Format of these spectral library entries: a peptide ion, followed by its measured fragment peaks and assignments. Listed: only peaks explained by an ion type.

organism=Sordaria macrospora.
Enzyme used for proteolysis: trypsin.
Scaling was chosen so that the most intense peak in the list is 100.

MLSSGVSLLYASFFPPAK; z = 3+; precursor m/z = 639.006
1) [147.113, 5] <y1>
2) [187.107, 2] <internal-VS>
3) [201.123, 3] <y2-17>
4) [207.112, 9] <internal-YA-28>
5) [217.136, 31] <a2>
6) [235.108, 6] <internal-YA>
7) [245.131, 9] <b2>
8) [314.153, 2] <b3-18>
9) [315.202, 13] <y3>
10) [331.160, 2] <internal-SSGV>
11) [394.246, 7] <y4-18>
12) [412.255, 100] <y4>
13) [559.324, 18] <y5>
14) [662.317, 3] <b7>
15) [706.390, 7] <y6>
16) [757.395, 11] <b8-18>
17) [775.402, 8] <b8>
18) [793.425, 28] <y7>
19) [864.454, 16] <y8>
20) [888.481, 5] <b9>
21) [1027.523, 24] <y9>
Probability: 99%

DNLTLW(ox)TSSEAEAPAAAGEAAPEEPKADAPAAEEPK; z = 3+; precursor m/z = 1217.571
1) [304.129, 4] <internal-W(ox)T>
2) [311.171, 5] <internal-APAA>
3) [343.160, 8] <b3>
4) [355.198, 6] <y3-18>
5) [426.197, 22] <b4-18>
6) [427.190, 6] <b4-17>
7) [444.208, 11] <b4>
8) [497.235, 4] <internal-PAAAGE>
9) [539.281, 17] <b5-18>
10) [557.297, 4] <b5>
11) [741.371, 15] <y7>
12) [742.354, 10] <b6-17>
13) [759.367, 9] <b6>
14) [812.414, 25] <y8>
15) [842.400, 4] <b7-18>
16) [843.391, 5] <b7-17>
17) [860.412, 6] <b7>
18) [910.420, 3] <y9-17>
19) [927.431, 4] <y9>
20) [929.421, 5] <b8-18>
21) [980.468, 5] <y10-18>
22) [998.477, 6] <y10>
23) [1144.561, 8] <y24^2>
24) [1145.520, 7] <b10-18>
25) [1209.087, 5] <y25^2>
26) [1223.627, 36] <y12>
27) [1352.653, 12] <y13>
28) [1547.689, 6] <y31^2>
29) [1578.761, 100] <y15>
30) [1649.811, 15] <y16>
31) [1720.841, 11] <y17>
32) [1906.874, 17] <y19>
33) [1977.915, 12] <y20>
34) [2217.057, 75] <y23>
35) [2417.119, 15] <y25>
36) [2488.174, 30] <y26>
37) [2791.245, 29] <y29>
38) [2892.290, 32] <y30>
Probability: 90%